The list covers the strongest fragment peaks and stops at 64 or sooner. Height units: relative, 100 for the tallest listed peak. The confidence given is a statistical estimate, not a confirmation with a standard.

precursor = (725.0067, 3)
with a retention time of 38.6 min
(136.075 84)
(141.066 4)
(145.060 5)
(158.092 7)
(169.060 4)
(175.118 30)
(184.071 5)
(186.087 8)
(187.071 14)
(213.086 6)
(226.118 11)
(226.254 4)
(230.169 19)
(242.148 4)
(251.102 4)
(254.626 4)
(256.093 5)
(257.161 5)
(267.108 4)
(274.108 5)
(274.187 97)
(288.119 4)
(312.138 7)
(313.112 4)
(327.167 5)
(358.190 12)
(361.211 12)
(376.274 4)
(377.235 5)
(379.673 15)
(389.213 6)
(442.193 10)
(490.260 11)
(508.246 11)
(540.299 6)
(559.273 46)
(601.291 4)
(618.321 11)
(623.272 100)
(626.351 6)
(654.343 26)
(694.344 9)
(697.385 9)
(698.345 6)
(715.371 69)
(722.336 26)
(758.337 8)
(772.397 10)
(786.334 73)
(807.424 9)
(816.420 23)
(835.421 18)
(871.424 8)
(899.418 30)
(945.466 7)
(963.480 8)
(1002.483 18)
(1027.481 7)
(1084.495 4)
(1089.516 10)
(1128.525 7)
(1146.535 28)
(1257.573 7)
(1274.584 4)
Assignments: imm. Y = 136.075, int(GS) = 145.060, y1-NH3 = 158.092, int(GE-H2O) = 169.060, y1 = 175.118, int(QG) = 186.087, int(GE) = 187.071, int(PQ) = 226.118, whole tag = 230.169, int(LQ) = 242.148, y2-NH3 = 257.161, y2 = 274.187, int(GET) = 288.119, int(TPQ) = 327.167, y6++ = 358.190, b1 = 361.211, y3 = 389.213, int(PQTD) = 442.193, y4 = 490.260, b2 = 508.246, b3-CH4SO = 559.273, y5-NH3 = 601.291, y5 = 618.321, b3 = 623.272, y13++ = 694.344, y6-NH3 = 698.345, y6 = 715.371, b4-CH4SO = 722.336, a4 = 758.337, b4 = 786.334, y7 = 816.420, b5-CH4SO = 835.421, a5 = 871.424, b5 = 899.418, y8 = 945.466, b6-CH4SO = 963.480, y9 = 1002.483, b6 = 1027.481, b7 = 1084.495, y10 = 1089.516, y11-H2O = 1128.525, y11 = 1146.535, y12-NH3 = 1257.573, y12 = 1274.584
Top hit: (tmt)-MM(ox)DYLQGSGETPQTDVR
Conf.: 0.95
Mods: a TMT 6/10/11-plex tag on the N-terminus and oxidation on M2 | Formula: C87[13C]4H146N23[15N]O33S2 | Precursor error: -2.2 ppm | Intensity explained: 86% | Cleavages seen: 16 of 16 | Protein match: Neutral alpha-glucosidase AB (GANAB, Q14697) | Location: 338-354 | Taxon: Homo sapiens | Residues whose order the peaks leave open: none

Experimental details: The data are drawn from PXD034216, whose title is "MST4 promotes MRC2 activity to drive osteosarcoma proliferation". This sample is of Homo sapiens origin. The study examines how the kinase MST4 drives osteosarcoma cell proliferation. SaOS-2 osteosarcoma cells overexpressing MST4 were compared with empty-vector control cells (three dish replicates each) by TMT-labelled quantitative proteomics, with follow-up PRM validation and siRNA knockdown of candidate proteins. The sample: strain: SaOS-2; material: osteosarcoma cells; tmt mix: MST4 overexpression and empty vector control, three replicates each. Protease for the digest: trypsin. Acquisition details: instrument Orbitrap Fusion, fragmentation HCD.